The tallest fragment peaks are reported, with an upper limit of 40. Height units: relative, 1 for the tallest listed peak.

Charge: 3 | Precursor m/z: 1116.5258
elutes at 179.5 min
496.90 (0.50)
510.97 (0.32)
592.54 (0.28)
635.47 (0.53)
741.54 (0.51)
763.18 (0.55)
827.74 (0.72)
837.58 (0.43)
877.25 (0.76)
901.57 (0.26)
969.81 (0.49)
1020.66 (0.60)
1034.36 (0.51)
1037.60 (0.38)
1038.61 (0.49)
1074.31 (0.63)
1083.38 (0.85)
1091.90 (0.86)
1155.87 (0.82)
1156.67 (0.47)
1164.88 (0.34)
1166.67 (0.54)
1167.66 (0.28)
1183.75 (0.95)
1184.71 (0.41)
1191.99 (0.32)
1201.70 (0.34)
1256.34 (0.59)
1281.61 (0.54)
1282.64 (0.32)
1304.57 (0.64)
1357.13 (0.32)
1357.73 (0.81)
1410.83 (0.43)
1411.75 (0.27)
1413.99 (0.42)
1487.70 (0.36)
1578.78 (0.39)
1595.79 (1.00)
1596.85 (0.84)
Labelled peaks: 635.47 y5, 837.58 y7, 1037.60 y9, 1166.67 y10, 1281.61 y11, 1410.83 y12, 1595.79 y14, 1074.31 y19++, 1155.87 y20++, 741.54 b5, 901.57 b6, 1038.61 b7, 1201.70 b8, 763.18 b11++, 827.74 b12++, 877.25 b13++, 969.81 b15++, 1034.36 b16++, 1091.90 b17++, 1191.99 b19++, 1256.34 b20++, 1357.13 b22++, 1413.99 b23++, 592.54 b8-H2O++, 1167.66 y10 M+1, 1282.64 y11 M+1, 1411.75 y12 M+1, 1596.85 y14 M+1
Best hit: (tmt)-ALVLDC(cam)HYPED(-h2o)EVGQEDEAESDIFSIR
Estimated confidence: tentative, 60%
Not ruled out: (tmt)-ALVLDC(cam)HYPE(-h2o)DEVGQEDEAESDIFSIR (doubtful, 15%); (tmt)-ALVLDC(cam)HYPEDE(-h2o)VGQEDEAESDIFSIR (doubtful, 5%)
The fragments leave the site open.
Source protein: Complement component 1 Q subcomponent-binding protein, mitochondrial (C1QBP, Q07021); Organism: Homo sapiens; Measured neutral mass: 3346.556 Da

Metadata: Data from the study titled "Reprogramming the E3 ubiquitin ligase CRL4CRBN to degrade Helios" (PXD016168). The analysed material came from Homo sapiens. Sample details: run type: fraction series; strain: Jurkat; material: cells; health: T-cell acute lymphoblastic leukemia cell line; time: 4 hours; tmt channels: vehicle (DMSO) x3, ALV1 1 µM, ALV2 1 µM; fraction: 12. For digestion, trypsin was used. The spectra come from Orbitrap Fusion Lumos, and fragmentation was by CID. Fragment m/z values are accurate only to about 0.5.